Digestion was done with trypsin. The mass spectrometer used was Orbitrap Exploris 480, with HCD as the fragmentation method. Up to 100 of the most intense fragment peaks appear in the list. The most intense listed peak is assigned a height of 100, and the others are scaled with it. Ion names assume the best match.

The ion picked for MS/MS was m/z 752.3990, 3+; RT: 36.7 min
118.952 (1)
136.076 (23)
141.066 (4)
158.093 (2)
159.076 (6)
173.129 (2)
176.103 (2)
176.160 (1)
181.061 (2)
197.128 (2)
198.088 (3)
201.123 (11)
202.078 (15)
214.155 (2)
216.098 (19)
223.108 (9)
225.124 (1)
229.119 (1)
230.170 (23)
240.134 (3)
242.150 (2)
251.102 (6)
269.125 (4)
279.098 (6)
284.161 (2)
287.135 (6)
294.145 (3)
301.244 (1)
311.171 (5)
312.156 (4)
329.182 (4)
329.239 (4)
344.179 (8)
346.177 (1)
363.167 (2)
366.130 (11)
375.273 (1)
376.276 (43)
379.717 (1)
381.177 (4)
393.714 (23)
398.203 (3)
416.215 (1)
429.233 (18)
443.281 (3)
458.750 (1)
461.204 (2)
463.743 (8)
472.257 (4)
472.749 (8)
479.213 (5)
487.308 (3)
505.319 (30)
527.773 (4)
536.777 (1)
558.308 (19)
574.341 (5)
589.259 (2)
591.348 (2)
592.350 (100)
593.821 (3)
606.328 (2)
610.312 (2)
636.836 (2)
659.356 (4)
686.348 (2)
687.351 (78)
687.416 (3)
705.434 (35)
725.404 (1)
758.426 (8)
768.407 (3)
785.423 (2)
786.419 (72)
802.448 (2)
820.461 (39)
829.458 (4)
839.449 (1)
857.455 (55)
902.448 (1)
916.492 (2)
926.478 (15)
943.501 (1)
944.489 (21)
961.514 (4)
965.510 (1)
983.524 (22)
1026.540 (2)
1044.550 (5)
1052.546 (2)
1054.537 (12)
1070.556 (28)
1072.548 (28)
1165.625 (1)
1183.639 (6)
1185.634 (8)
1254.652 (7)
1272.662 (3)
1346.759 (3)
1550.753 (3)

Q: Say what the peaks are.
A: {"376.276": "y1", "505.319": "y2", "592.350": "y3", "705.434": "y4", "820.461": "y5", "983.524": "y6", "1070.556": "y7", "1183.639": "y8", "329.239": "b1", "443.281": "b2", "558.308": "b3", "687.351": "b4", "786.419": "b5", "857.455": "b6", "944.489": "b7", "1072.548": "b8", "1185.634": "b9", "1272.662": "b10", "1550.753": "b12", "487.308": "y2-H2O", "574.341": "y3-H2O", "802.448": "y5-H2O", "965.510": "y6-H2O", "1052.546": "y7-H2O", "1165.625": "y8-H2O", "768.407": "b5-H2O", "839.449": "b6-H2O", "926.478": "b7-H2O", "1054.537": "b8-H2O", "1254.652": "b10-H2O", "301.244": "a1", "659.356": "a4", "758.426": "a5", "829.458": "a6", "916.492": "a7", "1044.550": "a8", "141.066": "internal AS-H2O", "159.076": "internal AS", "173.129": "internal LS-CO", "198.088": "internal SQ-H2O", "201.123": "internal LS", "214.155": "internal QL-CO", "216.098": "internal SQ", "223.108": "internal SY-CO", "229.119": "internal EV", "242.150": "internal QL", "251.102": "internal SY", "269.125": "internal ASQ-H2O", "279.098": "internal YD", "287.135": "internal ASQ", "311.171": "internal SQL-H2O", "329.182": "internal SQL", "366.130": "internal SYD", "416.215": "internal SQLS", "479.213": "internal LSYD", "136.076": "immonium Y", "230.170": "cleaved tag"}

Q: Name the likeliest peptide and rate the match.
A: [TMT6plex]-VNDEVASQLSYDISEK[TMT6plex] (high)

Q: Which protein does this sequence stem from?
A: Ribonuclease Y (rny, A0AAD0YZQ4, Chryseobacterium indologenes), residues 481 to 496 (other genes whose proteins hold it: 1).

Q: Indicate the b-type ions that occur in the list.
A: b1, b2, b3, b4, b5, b6, b7, b8, b9, b10 and b12.